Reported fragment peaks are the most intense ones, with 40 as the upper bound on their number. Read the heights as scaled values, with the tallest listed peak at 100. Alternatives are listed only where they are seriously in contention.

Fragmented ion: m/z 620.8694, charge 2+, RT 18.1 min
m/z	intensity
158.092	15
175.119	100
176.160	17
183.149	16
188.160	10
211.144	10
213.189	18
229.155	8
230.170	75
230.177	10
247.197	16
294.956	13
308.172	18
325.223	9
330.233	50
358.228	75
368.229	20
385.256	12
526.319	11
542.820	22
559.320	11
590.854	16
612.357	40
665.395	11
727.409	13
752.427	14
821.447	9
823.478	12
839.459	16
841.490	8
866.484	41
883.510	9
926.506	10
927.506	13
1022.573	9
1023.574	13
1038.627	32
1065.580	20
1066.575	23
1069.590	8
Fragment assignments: 175.12: y1 | 385.26: y3 | 559.32: y5 | 883.51: y8 | 358.23: b1 | 526.32: b3 | 158.09: y1-NH3 | 368.23: y3-NH3 | 866.48: y8-NH3 | 665.40: b4-NH3 | 752.43: b5-NH3 | 839.46: b6-NH3 | 330.23: a1 | 612.36: p-NH3^2 | 183.15: int(PL-CO) | 211.14: int(PL) | 230.17: intact tag
Top candidate: (tmt)-QPARSSPLR (0.99)
Modified residues: a TMT 6/10/11-plex tag on the N-terminus; Chemical formula: C50[13C]4H94N17[15N]O15; Precursor mass error: -0.7 ppm; Cleavages seen: 5 of 8; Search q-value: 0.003; Source protein: Myelin-associated oligodendrocyte basic protein (Mobp, Q9D2P8); Protein positions: 145-153; Protein's organism: Mus musculus; Measured neutral mass: 1239.724 Da; Residues the ladder does not order: P2-A3, P7-L8

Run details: Organism of origin: Mus musculus. The sample: run type: fraction series; material: hippocampus; time: 12 months of age; extract: RIPA-insoluble fraction (8 M urea, 2% SDS); tmt mix: wild type and N40K transgenic; fraction: 34. Proteins were subjected to digestion with trypsin. Peptides were fragmented with HCD and the spectra were recorded on Q Exactive HF.